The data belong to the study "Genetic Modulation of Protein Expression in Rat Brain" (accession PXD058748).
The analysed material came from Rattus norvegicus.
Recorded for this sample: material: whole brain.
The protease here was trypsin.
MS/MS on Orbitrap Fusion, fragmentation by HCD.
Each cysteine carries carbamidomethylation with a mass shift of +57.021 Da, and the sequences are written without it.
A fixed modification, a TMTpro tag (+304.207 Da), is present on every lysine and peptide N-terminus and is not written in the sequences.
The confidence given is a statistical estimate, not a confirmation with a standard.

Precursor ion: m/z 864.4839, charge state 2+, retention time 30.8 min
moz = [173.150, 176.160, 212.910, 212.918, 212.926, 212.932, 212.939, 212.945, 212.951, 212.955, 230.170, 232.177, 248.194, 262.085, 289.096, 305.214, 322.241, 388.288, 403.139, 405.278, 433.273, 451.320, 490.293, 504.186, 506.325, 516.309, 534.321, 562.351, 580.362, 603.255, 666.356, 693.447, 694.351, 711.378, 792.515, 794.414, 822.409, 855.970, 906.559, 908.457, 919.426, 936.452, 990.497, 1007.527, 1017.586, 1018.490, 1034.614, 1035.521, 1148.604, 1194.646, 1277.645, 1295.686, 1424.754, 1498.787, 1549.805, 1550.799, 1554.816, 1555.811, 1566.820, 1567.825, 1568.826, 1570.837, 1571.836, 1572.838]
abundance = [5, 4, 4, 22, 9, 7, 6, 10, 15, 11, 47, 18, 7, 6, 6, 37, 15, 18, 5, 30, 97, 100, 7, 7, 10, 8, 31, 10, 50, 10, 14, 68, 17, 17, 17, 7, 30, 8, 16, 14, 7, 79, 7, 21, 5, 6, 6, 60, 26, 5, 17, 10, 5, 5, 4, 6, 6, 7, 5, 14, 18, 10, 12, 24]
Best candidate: QTCQNVLEK
Reliability: almost certain
Modifications: only the fixed ones
Molecular formula: C61[13C]14H128N16[15N]4O23S
Mass error: -0.0 ppm
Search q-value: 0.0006
Species: Rattus norvegicus
Neutral mass: 1726.953 Da
Residues whose order the peaks leave open: none
Annotated peaks: 451.320 = y1; 580.362 = y2; 693.447 = y3; 792.515 = y4; 906.559 = y5; 1034.614 = y6; 1194.646 = y7; 1295.686 = y8; 433.273 = b1; 534.321 = b2; 694.351 = b3; 822.409 = b4; 936.452 = b5; 1035.521 = b6; 1148.604 = b7; 1277.645 = b8; 562.351 = y2-18; 1017.586 = y6-17; 516.309 = b2-18; 919.426 = b5-17; 1018.490 = b6-17; 405.278 = a1; 506.325 = a2; 666.356 = a3; 794.414 = a4; 908.457 = a5; 1007.527 = a6; 855.970 = prec-17^2+; 262.085 = TC internal; 289.096 = CQ internal; 403.139 = CQN internal; 504.186 = TCQN internal; 305.214 = cleaved tag